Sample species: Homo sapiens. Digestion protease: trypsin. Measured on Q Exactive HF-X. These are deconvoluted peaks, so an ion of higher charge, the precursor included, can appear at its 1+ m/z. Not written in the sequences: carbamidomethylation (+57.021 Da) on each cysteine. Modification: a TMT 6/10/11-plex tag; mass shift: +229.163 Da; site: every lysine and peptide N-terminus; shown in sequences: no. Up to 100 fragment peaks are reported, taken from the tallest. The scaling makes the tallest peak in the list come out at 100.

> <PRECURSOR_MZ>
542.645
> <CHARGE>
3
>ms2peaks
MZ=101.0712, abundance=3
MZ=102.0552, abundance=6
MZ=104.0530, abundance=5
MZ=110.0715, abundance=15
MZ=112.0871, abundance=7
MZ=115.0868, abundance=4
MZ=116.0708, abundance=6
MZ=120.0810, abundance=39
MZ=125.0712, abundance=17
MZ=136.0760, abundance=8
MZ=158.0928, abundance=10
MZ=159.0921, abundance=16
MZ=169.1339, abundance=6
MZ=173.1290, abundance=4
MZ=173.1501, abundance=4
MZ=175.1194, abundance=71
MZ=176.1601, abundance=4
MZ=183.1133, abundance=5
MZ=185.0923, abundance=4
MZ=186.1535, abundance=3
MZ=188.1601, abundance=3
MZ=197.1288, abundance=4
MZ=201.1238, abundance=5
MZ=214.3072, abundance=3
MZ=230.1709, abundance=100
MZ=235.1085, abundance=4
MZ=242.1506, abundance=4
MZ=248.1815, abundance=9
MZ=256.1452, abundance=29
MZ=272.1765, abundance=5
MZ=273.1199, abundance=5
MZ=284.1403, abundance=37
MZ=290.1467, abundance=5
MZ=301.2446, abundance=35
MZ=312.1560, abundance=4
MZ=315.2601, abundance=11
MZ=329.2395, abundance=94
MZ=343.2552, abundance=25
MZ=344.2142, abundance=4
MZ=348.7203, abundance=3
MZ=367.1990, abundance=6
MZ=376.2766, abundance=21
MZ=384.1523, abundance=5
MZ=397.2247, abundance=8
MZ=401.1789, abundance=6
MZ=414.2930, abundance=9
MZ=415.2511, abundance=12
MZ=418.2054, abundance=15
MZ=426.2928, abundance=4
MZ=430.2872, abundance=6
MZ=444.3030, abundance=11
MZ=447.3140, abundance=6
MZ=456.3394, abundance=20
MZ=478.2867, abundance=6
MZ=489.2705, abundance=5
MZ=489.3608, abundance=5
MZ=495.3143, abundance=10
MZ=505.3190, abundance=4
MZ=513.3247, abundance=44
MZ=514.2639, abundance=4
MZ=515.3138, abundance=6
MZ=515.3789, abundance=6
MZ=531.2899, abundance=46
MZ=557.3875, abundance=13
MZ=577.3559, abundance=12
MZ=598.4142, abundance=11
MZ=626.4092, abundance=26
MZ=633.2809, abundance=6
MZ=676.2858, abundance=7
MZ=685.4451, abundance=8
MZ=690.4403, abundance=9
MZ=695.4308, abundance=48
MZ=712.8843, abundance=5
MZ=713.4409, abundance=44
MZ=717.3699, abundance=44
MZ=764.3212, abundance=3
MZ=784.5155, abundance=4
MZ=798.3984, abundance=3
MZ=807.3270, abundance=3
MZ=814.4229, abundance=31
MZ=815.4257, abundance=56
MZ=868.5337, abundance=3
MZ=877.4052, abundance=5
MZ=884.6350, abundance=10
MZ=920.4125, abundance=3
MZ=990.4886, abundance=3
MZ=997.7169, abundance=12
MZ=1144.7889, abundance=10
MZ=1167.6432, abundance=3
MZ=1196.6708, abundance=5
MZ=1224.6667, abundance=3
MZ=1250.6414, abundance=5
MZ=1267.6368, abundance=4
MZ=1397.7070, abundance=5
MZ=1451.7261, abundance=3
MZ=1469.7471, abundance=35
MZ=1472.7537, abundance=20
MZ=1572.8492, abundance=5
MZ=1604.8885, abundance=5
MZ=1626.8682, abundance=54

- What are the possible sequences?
  #1 VPSLSVPWLQDR - almost certain, 99%

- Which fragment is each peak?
  101.07 -> imm. Q, 112.09 -> imm. R-17, 158.09 -> y1-17, 159.09 -> imm. W, 175.12 -> y1, 230.17 -> whole tag, 273.12 -> y2-17, 290.15 -> y2, 301.24 -> a1, 329.24 -> b1, 397.22 -> internal-PWL, 401.18 -> y3-17, 418.21 -> y3, 426.29 -> b2, 495.31 -> b3-18, 513.32 -> b3, 514.26 -> y4-17, 531.29 -> y4, 598.41 -> a4, 626.41 -> b4, 685.45 -> a5, 695.43 -> b5-18, 713.44 -> b5, 717.37 -> y5, 814.42 -> y6

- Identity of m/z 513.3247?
  The peak at m/z 513.3247 is b3: the first 3 residues (VPS), charge 1+.

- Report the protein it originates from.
  Ribonuclease P protein subunit p38 (RPP38, P78345), residues 200 to 211.

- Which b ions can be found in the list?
  b1, b2, b3, b4 and b5.

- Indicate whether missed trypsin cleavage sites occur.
  Missed sites: 0.